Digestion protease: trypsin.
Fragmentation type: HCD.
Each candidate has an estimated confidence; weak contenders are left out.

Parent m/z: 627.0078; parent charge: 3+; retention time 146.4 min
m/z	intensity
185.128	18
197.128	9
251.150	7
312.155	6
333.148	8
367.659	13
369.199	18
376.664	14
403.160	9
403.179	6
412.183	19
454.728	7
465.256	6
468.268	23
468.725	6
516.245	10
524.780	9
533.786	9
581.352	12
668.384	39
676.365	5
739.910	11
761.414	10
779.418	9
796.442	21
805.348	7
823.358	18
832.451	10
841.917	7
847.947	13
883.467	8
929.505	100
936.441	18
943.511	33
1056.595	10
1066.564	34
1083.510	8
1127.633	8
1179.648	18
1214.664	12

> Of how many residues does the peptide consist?
Length: 17 residues.

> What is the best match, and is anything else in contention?
LASEWIIHPASLVGTER - confident, 99%

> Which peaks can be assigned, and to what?
y(7) 761.414
y(8) 832.451
y(9) 929.505
y(9)^2 465.256
y(10) 1066.564
y(10)^2 533.786
y(11) 1179.648
y(13)^2 739.910
y(15)^2 847.947
y(16)^2 883.467
b(2) 185.128
y(10)-H2O^2 524.780
b(15)-H2O^2 779.418
internal-IH 251.150
internal-SEW 403.160
internal-SEWI 516.245

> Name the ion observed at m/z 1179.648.
Assignment for m/z 1179.648: y(11), i.e. the last 11 residues (IHPASLVGTER), charge 1+.

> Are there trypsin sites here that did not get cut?
Missed cleavages: none.